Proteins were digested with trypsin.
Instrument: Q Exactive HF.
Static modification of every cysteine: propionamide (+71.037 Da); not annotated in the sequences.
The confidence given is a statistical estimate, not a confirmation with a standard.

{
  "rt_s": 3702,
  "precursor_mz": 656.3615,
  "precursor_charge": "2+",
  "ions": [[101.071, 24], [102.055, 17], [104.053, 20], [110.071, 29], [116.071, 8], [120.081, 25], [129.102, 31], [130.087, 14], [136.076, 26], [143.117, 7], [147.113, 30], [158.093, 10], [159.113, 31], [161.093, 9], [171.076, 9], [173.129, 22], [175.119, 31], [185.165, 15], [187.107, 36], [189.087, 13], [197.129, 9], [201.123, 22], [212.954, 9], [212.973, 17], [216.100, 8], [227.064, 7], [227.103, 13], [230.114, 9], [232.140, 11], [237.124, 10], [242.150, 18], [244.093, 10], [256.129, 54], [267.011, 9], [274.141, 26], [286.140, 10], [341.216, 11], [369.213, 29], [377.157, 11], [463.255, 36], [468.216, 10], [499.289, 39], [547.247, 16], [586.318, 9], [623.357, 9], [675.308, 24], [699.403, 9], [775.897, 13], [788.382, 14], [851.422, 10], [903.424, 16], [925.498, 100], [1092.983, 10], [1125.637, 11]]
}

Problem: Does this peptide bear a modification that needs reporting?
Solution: Nope.

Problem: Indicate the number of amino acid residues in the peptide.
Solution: 13 amino acid residues.

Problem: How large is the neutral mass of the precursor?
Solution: Multiplying (m/z − 1.00728) by 2 gives a neutral mass of 1310.708 Da.

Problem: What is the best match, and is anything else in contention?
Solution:
1. SVSIPELSPPGTK, probability 99%

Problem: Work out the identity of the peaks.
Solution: 147.113 = y1, 499.289 = y5, 586.318 = y6, 699.403 = y7, 925.498 = y9, 463.255 = y9^2, 187.107 = b2, 274.141 = b3, 129.102 = y1-H2O, 130.087 = y1-NH3, 256.129 = b3-H2O, 369.213 = b4-H2O, 159.113 = a2, 173.129 = internal SI-CO, 201.123 = internal SI, 227.103 = internal PE, 102.055 = Imm-E

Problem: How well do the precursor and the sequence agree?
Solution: Compared with the calculated m/z (656.3614), the error amounts to +0.2 ppm.

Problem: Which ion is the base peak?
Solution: The m/z 925.498 peak is y9, meaning the last 9 residues (PELSPPGTK), charge 1+.